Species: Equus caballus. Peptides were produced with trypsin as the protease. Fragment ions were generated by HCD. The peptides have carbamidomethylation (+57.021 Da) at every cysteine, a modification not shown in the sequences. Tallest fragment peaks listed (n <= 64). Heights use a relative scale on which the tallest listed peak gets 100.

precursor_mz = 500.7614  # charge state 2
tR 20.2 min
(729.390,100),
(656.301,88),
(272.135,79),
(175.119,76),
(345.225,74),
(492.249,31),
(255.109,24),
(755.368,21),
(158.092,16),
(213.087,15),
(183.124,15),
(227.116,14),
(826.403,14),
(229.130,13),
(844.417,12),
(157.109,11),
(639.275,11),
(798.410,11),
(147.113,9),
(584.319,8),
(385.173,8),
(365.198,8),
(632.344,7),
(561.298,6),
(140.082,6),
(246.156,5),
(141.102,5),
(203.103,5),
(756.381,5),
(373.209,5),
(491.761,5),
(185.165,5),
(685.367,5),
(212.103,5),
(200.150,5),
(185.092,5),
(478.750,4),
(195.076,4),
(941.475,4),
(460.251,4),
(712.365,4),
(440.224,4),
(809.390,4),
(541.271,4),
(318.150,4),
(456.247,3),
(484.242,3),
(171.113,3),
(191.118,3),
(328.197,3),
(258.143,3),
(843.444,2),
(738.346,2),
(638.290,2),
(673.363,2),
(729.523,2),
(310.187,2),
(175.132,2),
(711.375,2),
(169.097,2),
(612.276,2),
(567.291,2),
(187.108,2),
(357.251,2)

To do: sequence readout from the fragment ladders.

Precursor (2+) at m/z 500.7614: neutral mass 999.508 Da.

y fragments, read from the C-terminus, starting with one water and one proton (19.018):
y1 175.119: +156.101 = R
y2 246.156: +71.037 = A
y3 345.225: +99.069 = V
y4 460.251: +115.026 = D
y5 561.298: +101.047 = T
y7 729.390: +168.092 = a gap that could be A + P
y8 844.417: +115.027 = D
Step from the last y ion to MH+: 156.10 = R

Starting from a proton (1.007), the b series reads from the N-terminus:
b2 272.135: +271.128 = a gap that could be D + R
b4 440.224: +168.089 = a gap that could be A + P
b5 541.271: +101.047 = T
b6 656.301: +115.030 = D
b7 755.368: +99.067 = V
b8 826.403: +71.035 = A
Final b -> MH+ less water: 156.10 = R

What the steps support is RD[gap 168.089]TDVAR; they leave the rest open.

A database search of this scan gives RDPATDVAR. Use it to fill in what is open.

- PA: calculated 168.090, observed 168.089
The peptide's calculated mass is 999.510 Da.

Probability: 99%
Peak identities: 175.119 y1 | 246.156 y2 | 345.225 y3 | 460.251 y4 | 561.298 y5 | 729.390 y7 | 365.198 y7++ | 844.417 y8 | 272.135 b2 | 440.224 b4 | 541.271 b5 | 656.301 b6 | 755.368 b7 | 826.403 b8 | 157.109 y1-H2O | 158.092 y1-NH3 | 229.130 y2-NH3 | 328.197 y3-NH3 | 711.375 y7-H2O | 712.365 y7-NH3 | 255.109 b2-NH3 | 212.103 b4-NH3++ | 638.290 b6-H2O | 639.275 b6-NH3 | 738.346 b7-NH3 | 798.410 a8 | 491.761 prec-H2O++ | 492.249 prec-NH3++ | 141.102 int. PA-CO | 169.097 int. PA | 171.113 int. VA | 185.092 int. DP-CO | 213.087 int. DP | 385.173 int. DPAT | 484.242 int. PATDV